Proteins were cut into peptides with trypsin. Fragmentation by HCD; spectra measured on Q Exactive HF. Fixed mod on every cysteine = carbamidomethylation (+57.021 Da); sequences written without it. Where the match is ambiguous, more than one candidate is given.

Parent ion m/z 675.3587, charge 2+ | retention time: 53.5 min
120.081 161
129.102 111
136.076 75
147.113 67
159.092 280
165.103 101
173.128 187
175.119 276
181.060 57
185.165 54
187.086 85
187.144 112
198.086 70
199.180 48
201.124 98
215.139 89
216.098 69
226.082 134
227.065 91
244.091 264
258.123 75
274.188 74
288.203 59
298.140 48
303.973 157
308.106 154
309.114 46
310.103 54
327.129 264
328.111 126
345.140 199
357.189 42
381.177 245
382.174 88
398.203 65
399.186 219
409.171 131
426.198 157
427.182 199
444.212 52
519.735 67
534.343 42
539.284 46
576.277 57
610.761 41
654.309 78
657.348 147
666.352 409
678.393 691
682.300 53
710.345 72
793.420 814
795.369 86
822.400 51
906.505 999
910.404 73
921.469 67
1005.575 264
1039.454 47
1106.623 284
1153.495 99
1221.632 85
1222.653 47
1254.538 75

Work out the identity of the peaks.
175.119 (y_1), 274.188 (y_2), 534.343 (y_4), 678.393 (y_6), 793.420 (y_7), 906.505 (y_8), 1005.575 (y_9), 1106.623 (y_10), 1221.632 (y_11), 244.091 (b_2), 345.140 (b_3), 444.212 (b_4), 226.082 (b_2-H2O), 227.065 (b_2-NH3), 327.129 (b_3-H2O), 328.111 (b_3-NH3), 426.198 (b_4-H2O), 427.182 (b_4-NH3), 539.284 (b_5-H2O), 654.309 (b_6-H2O), 216.098 (a_2), 666.352 (precursor-H2O^2+), 173.128 (TV-CO internal), 201.124 (TV internal), 120.081 (Imm-F)

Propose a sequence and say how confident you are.
* QDTVIDGSFIVR	confident, 99%

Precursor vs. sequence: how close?
Calculated m/z 675.3566 implies an error of +3.1 ppm.

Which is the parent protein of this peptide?
Inter-alpha-trypsin inhibitor heavy chain H4 (ITIH4, Q3T052, Bos taurus), residues 230 to 241.

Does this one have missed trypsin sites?
No, none.

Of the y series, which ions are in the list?
y1, y2, y4, y6, y7, y8, y9, y10 and y11.